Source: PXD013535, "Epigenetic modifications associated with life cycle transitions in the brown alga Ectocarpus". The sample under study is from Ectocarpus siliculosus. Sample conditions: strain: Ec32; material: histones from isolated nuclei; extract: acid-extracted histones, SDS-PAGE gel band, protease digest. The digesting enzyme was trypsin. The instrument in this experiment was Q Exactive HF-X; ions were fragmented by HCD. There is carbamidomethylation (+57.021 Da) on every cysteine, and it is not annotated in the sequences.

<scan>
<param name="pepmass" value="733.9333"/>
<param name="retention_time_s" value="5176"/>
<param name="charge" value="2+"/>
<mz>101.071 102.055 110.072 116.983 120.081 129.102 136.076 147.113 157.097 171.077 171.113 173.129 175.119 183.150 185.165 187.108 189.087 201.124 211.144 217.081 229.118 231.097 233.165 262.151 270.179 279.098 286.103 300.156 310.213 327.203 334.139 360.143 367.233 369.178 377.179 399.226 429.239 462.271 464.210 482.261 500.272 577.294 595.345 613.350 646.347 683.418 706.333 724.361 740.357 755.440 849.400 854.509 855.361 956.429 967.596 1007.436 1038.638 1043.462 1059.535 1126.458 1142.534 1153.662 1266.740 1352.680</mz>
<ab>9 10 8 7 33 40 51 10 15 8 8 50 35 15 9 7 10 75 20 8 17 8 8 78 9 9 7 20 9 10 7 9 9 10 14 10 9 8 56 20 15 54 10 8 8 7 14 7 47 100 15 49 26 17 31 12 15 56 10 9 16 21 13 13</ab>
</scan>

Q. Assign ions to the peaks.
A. 175.119: y1, 755.440: y7, 854.509: y8, 967.596: y9, 1038.638: y10, 1153.662: y11, 1266.740: y12, 683.418: y13²⁺, 201.124: b2, 429.239: b4, 500.272: b5, 613.350: b6, 482.261: b5-H2O, 595.345: b6-H2O, 173.129: a2, 300.156: internal LDA, 310.213: internal IVP, 369.178: internal PAAE, 399.226: internal VLDA, 102.055: E immonium

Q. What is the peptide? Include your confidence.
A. TVLDAIVPAAEVLR (very high)

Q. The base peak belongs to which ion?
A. m/z 755.440 is identified as y7, representing the last 7 residues (PAAEVLR), charge 1+.

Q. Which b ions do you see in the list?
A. b2, b4, b5 and b6.